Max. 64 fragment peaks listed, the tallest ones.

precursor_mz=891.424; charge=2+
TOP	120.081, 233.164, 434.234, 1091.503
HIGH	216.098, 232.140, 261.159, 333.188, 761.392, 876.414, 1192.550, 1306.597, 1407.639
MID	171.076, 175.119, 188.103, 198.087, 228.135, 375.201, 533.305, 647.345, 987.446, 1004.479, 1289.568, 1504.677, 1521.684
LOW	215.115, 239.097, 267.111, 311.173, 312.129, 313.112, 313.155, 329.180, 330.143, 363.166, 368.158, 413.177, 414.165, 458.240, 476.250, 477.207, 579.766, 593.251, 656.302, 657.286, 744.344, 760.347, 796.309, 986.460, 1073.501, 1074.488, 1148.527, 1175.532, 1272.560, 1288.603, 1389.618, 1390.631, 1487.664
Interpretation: FLNTNTSQDNNVTTGR
P(correct): 0.99
Other contenders: none in contention
PTMs: none; Elemental formula: C72H116N24O29; Calculated mass: 1780.8340 Da; Intensity explained: 88%; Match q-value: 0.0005
Assigned peaks: 120.081: immonium F; 175.119: y1; 188.103: internal-NT-28; 198.087: internal-NT-18; 215.115: y2-17; 216.098: internal-NT; 228.135: internal-LN; 232.140: y2; 233.164: a2; 261.159: b2; 311.173: internal-LNT-18; 312.129: internal-NTN-18; 329.180: internal-LNT; 330.143: internal-NTN; 333.188: y3; 375.201: b3; 434.234: y4; 458.240: b4-18; 476.250: b4; 533.305: y5; 647.345: y6; 761.392: y7; 876.414: y8; 986.460: y9-18; 987.446: y9-17; 1004.479: y9; 1073.501: y10-18; 1074.488: y10-17; 1091.503: y10; 1175.532: y11-17; 1192.550: y11; 1289.568: y12-17; 1306.597: y12; 1389.618: y13-18; 1390.631: y13-17; 1407.639: y13; 1521.684: y14

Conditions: Photoaffinity probe (7.5 µM) labelling with UV crosslinking, then click chemistry to biotin-TAMRA. Streptavidin enrichment with on-bead trypsin/Lys-C digestion, or in-gel digestion. Nano-LC on a 50 cm C18 column, DDA on Q Exactive Plus/HF. The proteins underwent trypsin digestion.